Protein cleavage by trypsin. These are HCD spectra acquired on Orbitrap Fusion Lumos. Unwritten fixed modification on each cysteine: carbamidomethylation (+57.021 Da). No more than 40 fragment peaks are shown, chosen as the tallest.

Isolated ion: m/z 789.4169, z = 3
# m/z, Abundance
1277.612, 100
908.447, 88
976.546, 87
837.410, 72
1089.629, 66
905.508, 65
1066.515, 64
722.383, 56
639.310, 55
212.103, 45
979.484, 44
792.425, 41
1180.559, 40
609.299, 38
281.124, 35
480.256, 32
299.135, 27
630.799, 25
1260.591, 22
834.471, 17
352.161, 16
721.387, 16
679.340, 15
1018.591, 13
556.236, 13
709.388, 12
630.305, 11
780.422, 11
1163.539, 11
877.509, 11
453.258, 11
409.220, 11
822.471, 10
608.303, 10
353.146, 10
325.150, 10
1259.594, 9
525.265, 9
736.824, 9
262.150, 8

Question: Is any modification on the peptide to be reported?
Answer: No, none.

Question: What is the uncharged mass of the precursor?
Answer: 2365.229 Da. Working: subtract the proton mass 1.00728 from the m/z, then multiply by 3.

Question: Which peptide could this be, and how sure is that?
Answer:
* APVGPQELLALPNSAADLEAFSR (secure)

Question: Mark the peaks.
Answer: internal PN at 212.103; y2 at 262.150; internal PNS-H2O at 281.124; internal PNS at 299.135; y3 at 409.220; y4 at 480.256; internal PNSAAD at 556.236; internal PVGPQE at 608.303; y5 at 609.299; y12-H2O^2 at 630.305; y12-NH3^2 at 630.799; y12^2 at 639.310; b7 at 679.340; y6 at 722.383; b8 at 792.425; y7 at 837.410; a9 at 877.509; b9 at 905.508; y8 at 908.447; b10 at 976.546; y9 at 979.484; y10 at 1066.515; b11 at 1089.629; y11-NH3 at 1163.539; y11 at 1180.559; y12-H2O at 1259.594; y12-NH3 at 1260.591; y12 at 1277.612

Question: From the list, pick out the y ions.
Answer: y2, y3, y4, y5, y6, y7, y8, y9, y10, y11 and y12.

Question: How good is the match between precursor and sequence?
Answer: Referenced to the computed m/z of 789.4165, the error is +0.5 ppm.

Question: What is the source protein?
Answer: tRNA-intron lyase (CTHT_0069270, G0SHA1, Chaetomium thermophilum), residues 294 to 316.

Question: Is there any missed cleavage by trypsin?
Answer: Count: 0.